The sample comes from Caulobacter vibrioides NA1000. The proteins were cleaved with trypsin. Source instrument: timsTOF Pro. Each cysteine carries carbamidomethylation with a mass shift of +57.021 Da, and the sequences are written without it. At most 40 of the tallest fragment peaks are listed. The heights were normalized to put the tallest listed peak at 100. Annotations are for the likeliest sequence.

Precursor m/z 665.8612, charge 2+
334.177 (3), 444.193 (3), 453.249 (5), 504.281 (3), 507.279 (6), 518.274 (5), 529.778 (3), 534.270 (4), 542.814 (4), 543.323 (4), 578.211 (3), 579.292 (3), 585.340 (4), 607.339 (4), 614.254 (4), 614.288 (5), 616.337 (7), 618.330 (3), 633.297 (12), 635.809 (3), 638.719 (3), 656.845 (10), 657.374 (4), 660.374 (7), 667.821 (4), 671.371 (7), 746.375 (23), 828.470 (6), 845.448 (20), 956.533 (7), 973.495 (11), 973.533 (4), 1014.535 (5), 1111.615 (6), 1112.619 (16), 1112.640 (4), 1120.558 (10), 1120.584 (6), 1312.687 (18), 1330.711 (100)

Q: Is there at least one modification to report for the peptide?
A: No, nothing to report.

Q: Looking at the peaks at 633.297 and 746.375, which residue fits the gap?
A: Measured gap 113.078 versus residue mass 113.084: a match to leucine or isoleucine (L/I).

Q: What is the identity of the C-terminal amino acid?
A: Arginine (R)

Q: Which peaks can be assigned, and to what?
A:
ion	m/z
y4	518.274
y5	633.297
y6	746.375
y7	845.448
y8	973.495
y9	1120.584
b5	585.340
precursor-18^2	656.845
precursor	1330.711

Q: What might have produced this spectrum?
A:
1) PIFQVIDQQSR - 99%

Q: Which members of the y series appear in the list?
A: y4, y5, y6, y7, y8 and y9.

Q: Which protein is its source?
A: TonB dependent receptor (CCNA_03615, A0A0H3CDK2), residues 322 to 332.